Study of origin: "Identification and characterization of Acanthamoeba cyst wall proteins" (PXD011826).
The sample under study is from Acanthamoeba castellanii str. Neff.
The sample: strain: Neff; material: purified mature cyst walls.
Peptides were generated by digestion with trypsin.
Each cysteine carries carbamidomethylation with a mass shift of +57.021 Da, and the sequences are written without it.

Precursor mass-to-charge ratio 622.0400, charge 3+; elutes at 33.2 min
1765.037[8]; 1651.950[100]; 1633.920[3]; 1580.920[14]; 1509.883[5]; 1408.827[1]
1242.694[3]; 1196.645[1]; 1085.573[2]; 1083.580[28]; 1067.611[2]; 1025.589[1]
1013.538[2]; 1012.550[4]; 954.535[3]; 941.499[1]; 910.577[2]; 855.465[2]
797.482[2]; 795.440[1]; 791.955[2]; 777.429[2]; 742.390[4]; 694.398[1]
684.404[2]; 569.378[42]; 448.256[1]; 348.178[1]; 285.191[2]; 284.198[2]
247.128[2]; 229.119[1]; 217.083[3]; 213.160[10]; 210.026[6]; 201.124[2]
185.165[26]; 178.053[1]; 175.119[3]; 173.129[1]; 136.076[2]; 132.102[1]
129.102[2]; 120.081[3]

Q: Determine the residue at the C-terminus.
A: R (arginine).

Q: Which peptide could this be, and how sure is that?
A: VIAATNRIDILDPALLR, 99%

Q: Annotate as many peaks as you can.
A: 175.119 (y1), 569.378 (y5), 285.191 (y5²⁺), 684.404 (y6), 797.482 (y7), 910.577 (y8), 1025.589 (y9), 1408.827 (y12), 1509.883 (y13), 1580.920 (y14), 1651.950 (y15), 1765.037 (y16), 213.160 (b2), 284.198 (b3), 954.535 (b9), 1067.611 (b10), 1633.920 (y15-H2O), 185.165 (a2), 201.124 (internal ID-CO), 229.119 (internal ID)

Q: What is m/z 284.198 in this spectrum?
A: Ion: b3. m/z: 284.198. Corresponds to the first 3 residues (VIA), charge 1+.

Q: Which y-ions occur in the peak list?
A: y1, y5, y6, y7, y8, y9, y12, y13, y14, y15 and y16.

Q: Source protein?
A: 26S protease regulatory subunit 6a, putative (ACA1_341090, L8GQP5), residues 325 to 341.